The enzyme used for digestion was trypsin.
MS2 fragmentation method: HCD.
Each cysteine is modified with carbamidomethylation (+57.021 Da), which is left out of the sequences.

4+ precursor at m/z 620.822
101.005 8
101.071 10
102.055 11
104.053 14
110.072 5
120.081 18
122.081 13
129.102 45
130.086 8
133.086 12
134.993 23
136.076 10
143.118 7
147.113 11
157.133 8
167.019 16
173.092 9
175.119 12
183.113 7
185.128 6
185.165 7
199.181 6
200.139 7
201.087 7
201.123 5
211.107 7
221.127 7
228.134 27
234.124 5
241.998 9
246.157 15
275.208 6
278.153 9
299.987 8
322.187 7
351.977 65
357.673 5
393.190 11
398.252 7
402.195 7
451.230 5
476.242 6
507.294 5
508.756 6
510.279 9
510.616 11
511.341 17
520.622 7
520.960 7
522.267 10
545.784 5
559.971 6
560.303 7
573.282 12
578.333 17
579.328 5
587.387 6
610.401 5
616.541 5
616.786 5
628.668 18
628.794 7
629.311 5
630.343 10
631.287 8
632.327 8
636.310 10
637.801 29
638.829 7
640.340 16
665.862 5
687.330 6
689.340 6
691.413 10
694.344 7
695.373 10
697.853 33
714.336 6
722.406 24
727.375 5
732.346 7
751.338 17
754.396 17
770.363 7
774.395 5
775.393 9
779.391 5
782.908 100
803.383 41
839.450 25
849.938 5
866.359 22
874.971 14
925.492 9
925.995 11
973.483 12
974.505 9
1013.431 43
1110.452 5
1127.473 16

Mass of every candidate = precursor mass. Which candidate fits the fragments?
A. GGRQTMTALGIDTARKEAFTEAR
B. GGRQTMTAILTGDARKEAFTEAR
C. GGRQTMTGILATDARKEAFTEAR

A; GGRQTMTALGIDTARKEAFTEAR. The number of matched b and y ions is 16 for A, 14 for B and 9 for C.

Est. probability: 99%
Identified fragments:
- y1 +R, 175.119
- y2 +A, 246.157
- y4 +TE, 476.242
- y6 +AF, 694.344
- y11^2, 640.340
- y12^2 +D, 697.853
- y13^2 +I, 754.396
- y14^2 +G, 782.908
- y15^2 +L, 839.450
- y15^3, 559.971
- y16^2 +A, 874.971
- y17^2 +T, 925.492
- b7, 732.346
- b8 +A, 803.383
- b8^2, 402.195
- b10 +LG, 973.483
- y9-NH3^2, 545.784
- y12-NH3^2, 689.340
- y14-NH3^2, 774.395
- b7-H2O, 714.336
- b7-H2O^2, 357.673
- b8-H2O^2, 393.190
- a8, 775.393
- imm. Q, 101.071
- imm. E, 102.055
- imm. M, 104.053
- imm. F, 120.081
- y15^3 13C, 560.303
- y17^2 13C, 925.995